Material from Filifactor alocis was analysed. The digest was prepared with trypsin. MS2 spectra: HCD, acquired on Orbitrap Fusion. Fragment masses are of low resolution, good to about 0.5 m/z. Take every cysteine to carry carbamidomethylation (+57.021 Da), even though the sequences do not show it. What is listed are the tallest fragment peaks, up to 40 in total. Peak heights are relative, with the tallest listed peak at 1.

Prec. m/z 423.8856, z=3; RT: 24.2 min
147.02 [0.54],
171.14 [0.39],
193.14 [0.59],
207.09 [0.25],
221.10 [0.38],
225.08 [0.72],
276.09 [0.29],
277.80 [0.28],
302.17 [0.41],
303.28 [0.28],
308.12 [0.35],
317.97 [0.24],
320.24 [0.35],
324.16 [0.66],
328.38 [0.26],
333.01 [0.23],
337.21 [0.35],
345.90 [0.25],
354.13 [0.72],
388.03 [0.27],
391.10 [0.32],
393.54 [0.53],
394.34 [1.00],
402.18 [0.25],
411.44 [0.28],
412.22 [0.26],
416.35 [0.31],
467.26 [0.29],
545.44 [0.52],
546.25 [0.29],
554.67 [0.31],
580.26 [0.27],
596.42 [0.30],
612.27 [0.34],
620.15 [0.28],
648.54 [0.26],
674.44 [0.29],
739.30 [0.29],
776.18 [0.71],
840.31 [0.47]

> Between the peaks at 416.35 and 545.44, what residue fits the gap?
The separation is 129.09, consistent with glutamate (E) at residue mass 129.04.

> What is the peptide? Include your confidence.
SHELEEEIRK
Probability: 99%

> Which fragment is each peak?
147.02 [y1], 416.35 [y3], 545.44 [y4], 674.44 [y5], 402.18 [y6(2+)], 225.08 [b2], 354.13 [b3], 467.26 [b4], 596.42 [b5], 207.09 [b2-18]

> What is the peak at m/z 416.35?
m/z 416.35 is labelled y3, which refers to the last 3 residues (IRK), charge 1+.

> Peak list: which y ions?
y1, y3, y4, y5 and y6.